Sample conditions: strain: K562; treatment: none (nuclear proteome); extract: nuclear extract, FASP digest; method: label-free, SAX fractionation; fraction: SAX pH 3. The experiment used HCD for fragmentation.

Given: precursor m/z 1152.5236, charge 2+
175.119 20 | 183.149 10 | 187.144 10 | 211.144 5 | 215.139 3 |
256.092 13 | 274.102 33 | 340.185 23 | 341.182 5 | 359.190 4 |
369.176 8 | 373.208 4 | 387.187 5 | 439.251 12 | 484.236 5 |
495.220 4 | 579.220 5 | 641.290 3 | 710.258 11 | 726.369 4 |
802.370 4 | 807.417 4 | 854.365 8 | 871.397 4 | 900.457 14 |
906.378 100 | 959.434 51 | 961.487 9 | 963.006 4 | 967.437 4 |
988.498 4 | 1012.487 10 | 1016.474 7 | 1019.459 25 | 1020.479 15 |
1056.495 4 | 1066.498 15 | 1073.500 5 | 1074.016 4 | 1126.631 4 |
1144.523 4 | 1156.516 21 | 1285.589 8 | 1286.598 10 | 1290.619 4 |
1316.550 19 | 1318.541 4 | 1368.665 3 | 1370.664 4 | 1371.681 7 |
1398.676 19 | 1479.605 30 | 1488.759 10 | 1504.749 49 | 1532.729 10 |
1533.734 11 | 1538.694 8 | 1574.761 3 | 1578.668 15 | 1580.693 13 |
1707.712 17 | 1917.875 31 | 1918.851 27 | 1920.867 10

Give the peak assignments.
175.119 → y1
183.149 → int LP-CO
187.144 → int TL-CO
211.144 → int LP
215.139 → int TL
256.092 → b3-H2O
274.102 → b3
340.185 → int PIE
359.190 → a4
369.176 → b4-H2O
387.187 → b4
439.251 → int PIEV
484.236 → b5
579.220 → y4
710.258 → y5
726.369 → b7
807.417 → b8-H2O
854.365 → y13^2
906.378 → y7
959.434 → y15^2
988.498 → b9
1019.459 → y8
1066.498 → y17^2
1156.516 → y9
1285.589 → b11
1286.598 → b11 M+1
1316.550 → y10
1370.664 → a12
1398.676 → b12
1479.605 → y11
1578.668 → y12
1707.712 → y13
1917.875 → y15

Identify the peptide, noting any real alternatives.
GDTLPIEVYC(cam)HLPVMC(cam)EDR
Confidence: 0.99

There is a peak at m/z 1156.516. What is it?
m/z 1156.516 is y9: the last 9 residues (HLPVMCEDR), charge 1+.

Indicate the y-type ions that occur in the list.
y1, y4, y5, y7, y8, y9, y10, y11, y12, y13, y15 and y17.

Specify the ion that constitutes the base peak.
That's y7 at m/z 906.378, in other words the last 7 residues (PVMCEDR), charge 1+.

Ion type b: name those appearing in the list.
b3, b4, b5, b7, b9, b11 and b12.